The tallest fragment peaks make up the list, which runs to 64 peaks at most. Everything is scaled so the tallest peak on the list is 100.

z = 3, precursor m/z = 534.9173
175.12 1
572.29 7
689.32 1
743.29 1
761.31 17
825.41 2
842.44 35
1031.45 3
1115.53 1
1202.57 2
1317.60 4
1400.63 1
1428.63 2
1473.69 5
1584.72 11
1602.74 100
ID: ERDSSADNRPGGWR
Est. probability: 99%
Not ruled out: none close
Modifications: none
Chemical formula: C64H99N25O24
Calculated monoisotopic mass: 1601.7295 Da
Bonds covered: 7 of 13
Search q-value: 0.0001
Observed mass: 1601.730 Da
Peak annotations: 175.12: y1 | 572.29: y5 | 743.29: b7-H2O | 761.31: b7 | 825.41: y7-NH3 | 842.44: y7 | 1031.45: b9 | 1115.53: y10 | 1202.57: y11 | 1317.60: y12 | 1400.63: a13 | 1428.63: b13 | 1473.69: y13 | 1602.74: parent

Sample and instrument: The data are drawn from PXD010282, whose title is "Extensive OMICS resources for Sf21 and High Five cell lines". Organisms in this study: Spodoptera frugiperda and Trichoplusia ni. The sample: strain: High Five; material: cells; extract: tryptic peptides, high pH reversed-phase prefractionated; method: MaxQuant Andromeda peak list, HCD FTMS. Digested with trypsin. Peaks come from MaxQuant's processed lists, in which most multiply charged fragments are given as 1+.